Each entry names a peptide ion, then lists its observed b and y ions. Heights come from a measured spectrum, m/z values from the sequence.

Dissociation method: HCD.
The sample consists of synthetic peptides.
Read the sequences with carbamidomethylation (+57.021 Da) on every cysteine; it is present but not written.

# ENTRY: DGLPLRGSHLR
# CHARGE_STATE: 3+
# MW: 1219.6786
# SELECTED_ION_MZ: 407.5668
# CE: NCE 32
mass/charge & rel_int & annotation \\
173.0557 & 30 & b2 \\
175.1190 & 80 & y1 \\
288.2030 & 10 & y2 \\
363.2119 & 20 & y6++ \\
419.7539 & 80 & y7++ \\
425.2619 & 20 & y3 \\
468.2803 & 999 & y8++ \\
524.8223 & 50 & y9++ \\
553.3331 & 50 & y10++ \\
569.3154 & 50 & y5 \\

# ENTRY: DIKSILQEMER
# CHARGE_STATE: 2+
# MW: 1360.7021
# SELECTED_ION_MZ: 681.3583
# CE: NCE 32
mass/charge & rel_int & annotation \\
175.1190 & 70 & y1 \\
229.1183 & 30 & b2 \\
304.1616 & 20 & y2 \\
357.2133 & 50 & b3 \\
435.2020 & 70 & y3 \\
444.2453 & 120 & b4 \\
557.3293 & 40 & b5 \\
564.2446 & 80 & y4 \\
567.3028 & 549 & y9++ \\
623.8448 & 130 & y10++ \\
670.4134 & 20 & b6 \\
692.3032 & 200 & y5 \\
805.3873 & 460 & y6 \\
918.4713 & 290 & y7 \\
1005.5034 & 999 & y8 \\
1133.5983 & 160 & y9 \\

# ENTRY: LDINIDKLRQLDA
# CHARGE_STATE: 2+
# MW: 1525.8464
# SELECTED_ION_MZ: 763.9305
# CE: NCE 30
mass/charge & rel_int & annotation \\
205.0819 & 70 & y2 \\
229.1183 & 490 & b2 \\
342.2024 & 190 & b3 \\
446.2245 & 30 & y4 \\
456.2453 & 569 & b4 \\
479.7694 & 20 & y8++ \\
536.3115 & 70 & y9++ \\
541.3218 & 130 & b9++ \\
569.3293 & 150 & b5 \\
593.3329 & 380 & y10++ \\
602.3256 & 320 & y5 \\
605.3511 & 340 & b10++ \\
649.8750 & 999 & y11++ \\
661.8932 & 140 & b11++ \\
684.3563 & 90 & b6 \\
707.3884 & 260 & y12++ \\
715.4097 & 300 & y6 \\
719.4066 & 639 & b12++ \\
812.4512 & 30 & b7 \\
843.5047 & 420 & y7 \\
925.5353 & 70 & b8 \\
958.5316 & 829 & y8 \\
1071.6157 & 300 & y9 \\
1081.6365 & 60 & b9 \\
1185.6586 & 330 & y10 \\
1298.7427 & 50 & y11 \\

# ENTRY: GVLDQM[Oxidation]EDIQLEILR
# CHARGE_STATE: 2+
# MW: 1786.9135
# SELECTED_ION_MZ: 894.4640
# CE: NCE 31
mass/charge & rel_int & annotation \\
157.0972 & 250 & b2 \\
175.1190 & 340 & y1 \\
270.1812 & 180 & b3 \\
288.2030 & 460 & y2 \\
385.2082 & 110 & b4 \\
401.2871 & 519 & y3 \\
513.2667 & 70 & b5 \\
530.3297 & 639 & y4 \\
643.4138 & 639 & y5 \\
660.3021 & 40 & b6 \\
702.3636 & 110 & y11++ \\
759.8771 & 20 & y12++ \\
771.4723 & 939 & y6 \\
789.3447 & 30 & b7 \\
816.4191 & 90 & y13++ \\
884.5564 & 629 & y7 \\
904.3717 & 70 & b8 \\
999.5833 & 809 & y8 \\
1017.4557 & 30 & b9 \\
1128.6259 & 999 & y9 \\
1258.5984 & 30 & b11 \\
1275.6613 & 589 & y10 \\
1403.7198 & 120 & y11 \\
1518.7468 & 260 & y12 \\

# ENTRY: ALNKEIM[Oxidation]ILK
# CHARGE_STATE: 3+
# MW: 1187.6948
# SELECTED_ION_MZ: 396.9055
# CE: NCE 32
mass/charge & rel_int & annotation \\
147.1128 & 999 & y1 \\
185.1284 & 370 & b2 \\
260.1969 & 719 & y2 \\
299.1714 & 40 & b3 \\
373.2809 & 300 & y3 \\
427.2664 & 50 & b4 \\
445.7726 & 270 & y7++ \\
502.7941 & 240 & y8++ \\
520.3163 & 290 & y4 \\
556.3090 & 180 & b5 \\
559.3361 & 60 & y9++ \\
633.4004 & 390 & y5 \\
669.3930 & 50 & b6 \\
762.4430 & 569 & y6 \\
890.5380 & 130 & y7 \\
1004.5809 & 10 & y8 \\

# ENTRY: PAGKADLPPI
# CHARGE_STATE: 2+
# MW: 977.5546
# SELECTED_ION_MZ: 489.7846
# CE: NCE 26
mass/charge & rel_int & annotation \\
132.1019 & 40 & y1 \\
169.0972 & 100 & b2 \\
226.1186 & 20 & b3 \\
229.1547 & 799 & y2 \\
326.2074 & 999 & y3 \\
354.2136 & 60 & b4 \\
375.7109 & 539 & b8++ \\
424.2372 & 290 & b9++ \\
425.2507 & 20 & b5 \\
439.2915 & 30 & y4 \\
540.2776 & 110 & b6 \\
625.3555 & 70 & y6 \\
653.3617 & 629 & b7 \\
750.4145 & 470 & b8 \\
810.4720 & 160 & y8 \\
881.5091 & 160 & y9 \\

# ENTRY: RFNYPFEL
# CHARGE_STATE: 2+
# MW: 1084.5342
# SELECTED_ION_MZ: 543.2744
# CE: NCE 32
mass/charge & rel_int & annotation \\
132.1019 & 260 & y1 \\
261.1445 & 20 & y2 \\
291.1452 & 20 & b4++ \\
339.6715 & 30 & b5++ \\
418.2197 & 240 & b3 \\
505.2657 & 40 & y4 \\
581.2831 & 999 & b4 \\
678.3358 & 30 & b5 \\
825.4042 & 529 & b6 \\
954.4468 & 340 & b7 \\

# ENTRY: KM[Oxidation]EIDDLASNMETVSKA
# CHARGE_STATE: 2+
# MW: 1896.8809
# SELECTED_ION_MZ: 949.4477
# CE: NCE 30
mass/charge & rel_int & annotation \\
218.1499 & 666 & y2 \\
276.1376 & 238 & b2 \\
305.1819 & 999 & y3 \\
404.2504 & 238 & y4 \\
405.1802 & 214 & b3 \\
505.2980 & 428 & y5 \\
518.2643 & 238 & b4 \\
632.7811 & 95 & b11++ \\
633.2913 & 357 & b5 \\
634.3406 & 143 & y6 \\
697.3023 & 119 & b12++ \\
747.8262 & 238 & b13++ \\
748.3182 & 381 & b6 \\
765.3811 & 166 & y7 \\
861.4022 & 333 & b7 \\
879.4241 & 143 & y8 \\
932.4393 & 404 & b8 \\
966.4561 & 476 & y9 \\
1037.4932 & 452 & y10 \\
1133.5143 & 262 & b10 \\
1150.5773 & 309 & y11 \\
1265.6042 & 262 & y12 \\
1380.6311 & 333 & y13 \\

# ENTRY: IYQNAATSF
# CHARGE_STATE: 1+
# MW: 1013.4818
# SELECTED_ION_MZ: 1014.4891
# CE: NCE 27
mass/charge & rel_int & annotation \\
166.0863 & 10 & y1 \\
253.1183 & 60 & y2 \\
277.1547 & 220 & b2 \\
354.1660 & 110 & y3 \\
405.2133 & 440 & b3 \\
425.2031 & 30 & y4 \\
496.2402 & 40 & y5 \\
519.2562 & 320 & b4 \\
590.2933 & 999 & b5 \\
610.2831 & 110 & y6 \\
661.3304 & 490 & b6 \\
738.3417 & 130 & y7 \\
762.3781 & 210 & b7 \\
849.4101 & 80 & b8 \\
901.4050 & 30 & y8 \\

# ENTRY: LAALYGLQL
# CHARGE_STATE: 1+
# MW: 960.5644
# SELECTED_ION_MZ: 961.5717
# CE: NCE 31
mass/charge & rel_int & annotation \\
185.1284 & 230 & b2 \\
256.1656 & 999 & b3 \\
260.1605 & 270 & y2 \\
369.2496 & 300 & b4 \\
373.2445 & 90 & y3 \\
532.3130 & 90 & b5 \\
589.3344 & 519 & b6 \\
593.3293 & 190 & y5 \\
702.4185 & 170 & b7 \\
706.4134 & 40 & y6 \\
830.4771 & 60 & b8 \\

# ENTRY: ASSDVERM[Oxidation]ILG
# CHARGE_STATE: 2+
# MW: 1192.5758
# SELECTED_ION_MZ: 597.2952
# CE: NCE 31
mass/charge & rel_int & annotation \\
159.0764 & 340 & b2 \\
189.1234 & 519 & y2 \\
361.1354 & 160 & b4 \\
373.1774 & 90 & b7++ \\
446.6951 & 809 & b8++ \\
460.2038 & 110 & b5 \\
503.2371 & 220 & b9++ \\
559.7792 & 70 & b10++ \\
605.3439 & 110 & y5 \\
734.3865 & 270 & y6 \\
745.3475 & 80 & b7 \\
833.4550 & 240 & y7 \\
892.3829 & 629 & b8 \\
948.4819 & 150 & y8 \\
1005.4670 & 999 & b9 \\
1035.5139 & 280 & y9 \\